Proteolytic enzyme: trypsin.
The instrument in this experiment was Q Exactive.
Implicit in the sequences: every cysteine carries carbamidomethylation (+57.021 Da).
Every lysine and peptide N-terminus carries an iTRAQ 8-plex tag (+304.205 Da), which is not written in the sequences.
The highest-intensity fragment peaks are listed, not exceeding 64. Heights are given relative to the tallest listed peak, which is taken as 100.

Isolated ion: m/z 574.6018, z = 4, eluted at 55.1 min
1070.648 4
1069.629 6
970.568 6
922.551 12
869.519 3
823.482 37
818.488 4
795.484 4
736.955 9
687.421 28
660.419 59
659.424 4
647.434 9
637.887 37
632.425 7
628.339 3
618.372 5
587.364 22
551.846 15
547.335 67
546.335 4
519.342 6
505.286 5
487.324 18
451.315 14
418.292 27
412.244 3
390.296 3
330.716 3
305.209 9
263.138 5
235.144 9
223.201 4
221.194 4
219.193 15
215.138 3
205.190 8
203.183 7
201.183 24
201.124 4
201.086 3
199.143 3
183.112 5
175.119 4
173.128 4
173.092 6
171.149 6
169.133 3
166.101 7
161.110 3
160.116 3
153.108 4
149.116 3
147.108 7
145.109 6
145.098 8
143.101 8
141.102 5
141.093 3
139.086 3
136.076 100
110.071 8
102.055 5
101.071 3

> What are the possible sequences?
LEIYVVTAEGLRPVK
Probability correct: 0.99

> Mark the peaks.
102.055 is imm. E, 136.076 is imm. Y, 145.098 is internal-TA-CO, 171.149 is internal-VV-CO, 173.092 is internal-TA, 173.128 is internal-VT-CO, 183.112 is internal-VT-H2O, 199.143 is internal-VV, 201.086 is internal-AE, 201.124 is internal-VT, 235.144 is internal-YV-CO, 263.138 is internal-YV, 305.209 is cleaved tag, 390.296 is a1, 418.292 is b1, 451.315 is y1, 487.324 is y6++, 519.342 is a2, 547.335 is b2, 551.846 is y7++, 587.364 is y8++, 632.425 is a3, 637.887 is y9++, 647.434 is y3, 660.419 is b3, 687.421 is y10++, 736.955 is y11++, 795.484 is a4, 818.488 is y12++, 823.482 is b4, 922.551 is b5

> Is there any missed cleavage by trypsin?
Zero missed sites.

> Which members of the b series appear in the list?
b1, b2, b3, b4 and b5.